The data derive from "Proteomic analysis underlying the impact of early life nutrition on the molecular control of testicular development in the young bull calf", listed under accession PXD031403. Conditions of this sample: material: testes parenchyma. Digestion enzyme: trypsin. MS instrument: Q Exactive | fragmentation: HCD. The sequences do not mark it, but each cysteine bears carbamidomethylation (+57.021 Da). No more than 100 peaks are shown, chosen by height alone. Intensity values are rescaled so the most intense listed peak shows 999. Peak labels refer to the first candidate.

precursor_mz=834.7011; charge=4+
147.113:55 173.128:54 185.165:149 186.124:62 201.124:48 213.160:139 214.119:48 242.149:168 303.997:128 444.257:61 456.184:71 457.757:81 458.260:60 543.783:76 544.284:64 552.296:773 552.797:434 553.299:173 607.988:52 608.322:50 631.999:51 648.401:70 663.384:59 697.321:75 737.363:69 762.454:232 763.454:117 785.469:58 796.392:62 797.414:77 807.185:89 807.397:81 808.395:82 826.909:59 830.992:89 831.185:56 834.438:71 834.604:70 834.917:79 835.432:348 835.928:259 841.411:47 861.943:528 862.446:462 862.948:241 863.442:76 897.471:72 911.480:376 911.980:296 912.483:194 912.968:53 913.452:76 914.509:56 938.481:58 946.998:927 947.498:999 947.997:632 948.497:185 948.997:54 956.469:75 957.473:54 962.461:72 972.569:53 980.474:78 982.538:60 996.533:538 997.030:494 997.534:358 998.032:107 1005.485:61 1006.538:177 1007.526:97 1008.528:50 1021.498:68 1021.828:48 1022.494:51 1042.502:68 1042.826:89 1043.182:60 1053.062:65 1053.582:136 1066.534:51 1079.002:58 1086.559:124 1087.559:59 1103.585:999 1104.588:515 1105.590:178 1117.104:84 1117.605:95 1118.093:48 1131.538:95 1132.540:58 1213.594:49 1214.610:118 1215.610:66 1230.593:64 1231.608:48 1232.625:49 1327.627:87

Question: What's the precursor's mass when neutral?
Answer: It is 3334.775 Da, since (m/z − 1.00728) × 4 gives that value.

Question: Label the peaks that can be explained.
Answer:
456.184: y4+
697.321: y6+
796.392: y7+
1006.538: y9+
1103.585: y10+
552.296: y10++
213.160: b2+
663.384: b6+
762.454: b7+
797.414: b15++
861.943: b16++
911.480: b17++
607.988: b17+++
946.998: b18++
996.533: b19++
1053.062: b20++
1117.104: b21++
1086.559: y10-NH3+
543.783: y10-NH3++
1214.610: y11-NH3+
938.481: b18-NH3++
185.165: a2+
242.149: int. LQ
544.284: y10-NH3++ 13C
552.797: y10++ 13C
553.299: y10++ 13C2
608.322: b17+++ 13C
763.454: b7+ 13C
862.446: b16++ 13C
862.948: b16++ 13C2
911.980: b17++ 13C
912.483: b17++ 13C2
947.498: b18++ 13C
947.997: b18++ 13C2
948.497: b18++ 13C3
997.030: b19++ 13C
997.534: b19++ 13C2
998.032: b19++ 13C3
1087.559: y10-NH3+ 13C
1104.588: y10+ 13C
1105.590: y10+ 13C2
1117.605: b21++ 13C
1215.610: y11-NH3+ 13C

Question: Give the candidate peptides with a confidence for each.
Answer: VLLEAHVPLPHGTDNEVAVLQPPLVQLHEGN
Posterior probability: 99%
Alternative assignments: none in contention

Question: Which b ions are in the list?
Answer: b2, b6, b7, b15, b16, b17, b18, b19, b20 and b21.

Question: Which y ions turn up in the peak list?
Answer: y4, y6, y7, y9 and y10.